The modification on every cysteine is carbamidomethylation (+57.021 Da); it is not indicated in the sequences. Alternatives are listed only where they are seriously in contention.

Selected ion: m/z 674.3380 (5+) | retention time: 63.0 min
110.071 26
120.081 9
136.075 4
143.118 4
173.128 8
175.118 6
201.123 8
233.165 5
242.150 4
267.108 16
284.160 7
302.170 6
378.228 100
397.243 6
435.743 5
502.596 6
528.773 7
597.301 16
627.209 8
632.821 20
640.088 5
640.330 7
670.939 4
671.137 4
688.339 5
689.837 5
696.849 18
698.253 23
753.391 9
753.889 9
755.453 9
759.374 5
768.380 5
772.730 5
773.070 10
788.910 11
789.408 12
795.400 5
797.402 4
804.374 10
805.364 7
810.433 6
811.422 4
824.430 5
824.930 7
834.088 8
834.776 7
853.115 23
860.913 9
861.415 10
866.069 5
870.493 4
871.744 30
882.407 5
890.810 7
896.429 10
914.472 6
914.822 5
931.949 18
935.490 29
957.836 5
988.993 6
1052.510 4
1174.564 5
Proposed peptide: HECAEALGAIARPACLAALQAHADDPERVVR [firm]
Explained intensity: 70%
Backbone bonds with an ion: 16 of 30
Residues the ladder does not order: H1-E2, C3-A6, G8-A9, A11-C15, A23-D24, P26-V30
Marked peaks:
  110.071 Imm-H
  175.118 y1
  242.150 internal LQ
  267.108 b2
  378.228 y6^2
  435.743 y7^2
  502.596 y13^3
  528.773 y9^2
  597.301 y10^2
  632.821 y11^2
  670.939 precursor-NH3^5
  671.137 precursor-NH3^5 M+1
  688.339 y12-NH3^2
  696.849 y12^2
  698.253 b6
  753.391 y13^2
  753.889 y13^2 M+1
  755.453 y6
  772.730 y21^3
  773.070 y21^3 M+1
  788.910 y14^2
  789.408 y14^2 M+1
  804.374 b15^2
  810.433 y22^3
  824.430 y15^2
  824.930 y15^2 M+1
  853.115 y24^3
  860.913 b16^2
  861.415 b16^2 M+1
  871.744 b25^3
  890.810 y25^3
  896.429 b17^2
  931.949 b18^2

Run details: The sample derives from Homo sapiens. Sample details: extract: whole proteome; method: triplex SILAC (light/medium/heavy), basic reversed-phase fractionation, Q Exactive; silac mix: light lenalidomide 1 uM, medium lenalidomide 10 uM, heavy DMSO; fraction: 12. Digested with trypsin. MS2 fragmentation method: HCD.